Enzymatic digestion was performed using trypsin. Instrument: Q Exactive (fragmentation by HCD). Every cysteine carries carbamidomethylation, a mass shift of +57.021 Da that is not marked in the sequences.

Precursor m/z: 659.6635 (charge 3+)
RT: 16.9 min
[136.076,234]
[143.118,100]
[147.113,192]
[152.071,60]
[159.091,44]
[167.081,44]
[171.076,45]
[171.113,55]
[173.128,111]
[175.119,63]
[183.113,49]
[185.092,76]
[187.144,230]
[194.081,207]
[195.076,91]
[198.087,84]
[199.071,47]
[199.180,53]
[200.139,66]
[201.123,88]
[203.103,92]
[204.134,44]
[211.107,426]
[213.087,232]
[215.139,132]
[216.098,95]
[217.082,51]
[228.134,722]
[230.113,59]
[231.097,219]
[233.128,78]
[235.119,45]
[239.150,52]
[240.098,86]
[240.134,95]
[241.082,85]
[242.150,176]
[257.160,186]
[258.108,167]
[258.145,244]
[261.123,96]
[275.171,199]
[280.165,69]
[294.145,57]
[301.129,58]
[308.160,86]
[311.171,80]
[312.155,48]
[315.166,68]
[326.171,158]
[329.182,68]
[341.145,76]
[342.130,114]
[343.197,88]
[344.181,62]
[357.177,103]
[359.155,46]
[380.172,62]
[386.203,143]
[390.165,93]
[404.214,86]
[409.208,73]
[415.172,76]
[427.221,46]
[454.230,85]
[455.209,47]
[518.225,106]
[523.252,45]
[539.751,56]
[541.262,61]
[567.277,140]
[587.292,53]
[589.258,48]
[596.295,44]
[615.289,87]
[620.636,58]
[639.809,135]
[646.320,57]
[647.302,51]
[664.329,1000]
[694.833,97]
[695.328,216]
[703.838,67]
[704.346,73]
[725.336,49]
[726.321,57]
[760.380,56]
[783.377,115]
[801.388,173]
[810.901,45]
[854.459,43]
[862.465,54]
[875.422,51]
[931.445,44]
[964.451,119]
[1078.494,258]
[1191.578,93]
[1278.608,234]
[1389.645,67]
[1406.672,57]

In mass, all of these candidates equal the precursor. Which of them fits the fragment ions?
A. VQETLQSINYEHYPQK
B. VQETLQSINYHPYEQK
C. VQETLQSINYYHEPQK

VQETLQSINYHPYEQK, labeled B.

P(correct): 0.99
Annotation: 664.329 y5 | 228.134 b2 | 211.107 b2-NH3 | 1078.494 y8 | 258.145 y2-NH3 | 136.076 Imm-Y | 1278.608 y10 | 213.087 int. ET-H2O | 187.144 int. TL-CO | 231.097 int. ET | 695.328 y11-NH3^2 | 275.171 y2 | 147.113 y1 | 257.160 y2-H2O | 242.150 int. LQ | 801.388 y6 | 258.108 int. QE | 326.171 int. ETL-H2O | 386.203 y3-H2O | 567.277 y4 | 639.809 y10^2 | 215.139 int. TL | 964.451 y7 | 783.377 y6-H2O | 173.128 int. SI-CO | 518.225 int. PYEQ | 357.177 b3 | 694.833 y11-H2O^2 | 261.123 int. PY | 216.098 int. QS | 1191.578 y9 | 390.165 int. PYE | 203.103 int. ET-CO | 201.123 int. SI | 343.197 int. TLQ | 404.214 y3 | 240.098 int. QE-H2O | 198.087 int. QS-H2O | 233.128 int. PY-CO | 415.172 int. NYH | 341.145 int. QET-H2O | 704.346 y11^2 13C | 329.182 a3 | 315.166 int. SIN | 703.838 y11^2 | 1389.645 y11-NH3 | 200.139 a2 | 344.181 int. ETL | 230.113 int. QE-CO | 301.129 int. YH | 646.320 y5-H2O | 1406.672 y11 | 760.380 y12^2 | 539.751 y8^2 | 587.292 y9-H2O^2 | 647.302 y5-NH3 | 875.422 y14^2 | 183.113 int. SI-H2O | 359.155 int. QET | 810.901 y13^2 | 235.119 int. HP | 596.295 y9^2